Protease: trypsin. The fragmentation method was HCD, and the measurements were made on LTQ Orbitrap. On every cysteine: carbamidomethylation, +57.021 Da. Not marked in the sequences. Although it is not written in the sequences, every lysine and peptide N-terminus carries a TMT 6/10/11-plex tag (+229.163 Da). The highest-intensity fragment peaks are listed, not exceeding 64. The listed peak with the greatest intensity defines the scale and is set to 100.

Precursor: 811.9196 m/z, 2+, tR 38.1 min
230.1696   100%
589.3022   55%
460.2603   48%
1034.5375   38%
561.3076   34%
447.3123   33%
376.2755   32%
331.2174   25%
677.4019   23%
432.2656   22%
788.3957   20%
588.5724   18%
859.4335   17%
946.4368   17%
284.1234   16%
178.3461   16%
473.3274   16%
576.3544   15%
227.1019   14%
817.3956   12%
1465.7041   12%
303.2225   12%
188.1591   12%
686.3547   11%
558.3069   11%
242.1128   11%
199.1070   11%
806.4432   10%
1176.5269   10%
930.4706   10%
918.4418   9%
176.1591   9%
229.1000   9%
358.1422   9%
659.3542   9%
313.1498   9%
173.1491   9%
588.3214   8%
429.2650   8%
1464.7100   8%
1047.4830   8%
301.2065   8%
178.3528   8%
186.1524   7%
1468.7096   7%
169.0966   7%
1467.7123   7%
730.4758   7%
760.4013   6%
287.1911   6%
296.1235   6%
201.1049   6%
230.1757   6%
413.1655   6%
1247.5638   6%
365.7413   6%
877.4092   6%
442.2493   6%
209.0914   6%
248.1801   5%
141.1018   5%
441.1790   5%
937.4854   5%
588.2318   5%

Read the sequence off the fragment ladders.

Precursor m/z 811.9196, charge 2+, neutral mass 1621.825 Da.

y ladder, read from the C-terminal end, beginning with water plus a proton (19.018):
y1 376.2755: +357.2577 = K(+229.16)
y2 447.3123: +71.0368 = A
y3 576.3544: +129.0421 = E
y4 677.4019: +101.0475 = T
y5 806.4432: +129.0413 = E
y6 937.4854: +131.0422 = M
y7 1034.5375: +97.0521 = P
Spacing between the final y ion and MH+: 588.29 = residues not identified by this step

b ladder, read from the N-terminal end, beginning with a proton (1.007):
b1 331.2174: +330.2101 = T with the terminal +229.16
b2 460.2603: +129.0429 = E
b3 589.3022: +129.0419 = E
b4 686.3547: +97.0525 = P
b5 817.3956: +131.0409 = M
b6 946.4368: +129.0412 = E
b7 1047.4830: +101.0462 = T
b8 1176.5269: +129.0439 = E
b9 1247.5638: +71.0369 = A
From the final b ion to the whole peptide (MH+ minus water): 357.26 = K(+229.16)

With a calculated mass of 1621.827 Da, TEEPMETEAK is the matched peptide.

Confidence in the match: 99%
Marked peaks: [(230.1696, "intact tag"), (589.3022, "b3"), (460.2603, "b2"), (1034.5375, "y7"), (561.3076, "a3"), (447.3123, "y2"), (376.2755, "y1"), (331.2174, "b1"), (677.4019, "y4"), (432.2656, "a2"), (946.4368, "b6"), (576.3544, "y3"), (227.1019, "internal EP"), (817.3956, "b5"), (303.2225, "a1"), (686.3547, "b4"), (199.1070, "internal EP-CO"), (806.4432, "y5"), (1176.5269, "b8"), (918.4418, "a6"), (229.1000, "internal PM"), (358.1422, "internal EPM"), (1047.4830, "b7"), (201.1049, "internal PM-CO"), (1247.5638, "b9"), (442.2493, "b2-H2O"), (209.0914, "internal EP-H2O"), (937.4854, "y6"), (588.2318, "internal PMETE")]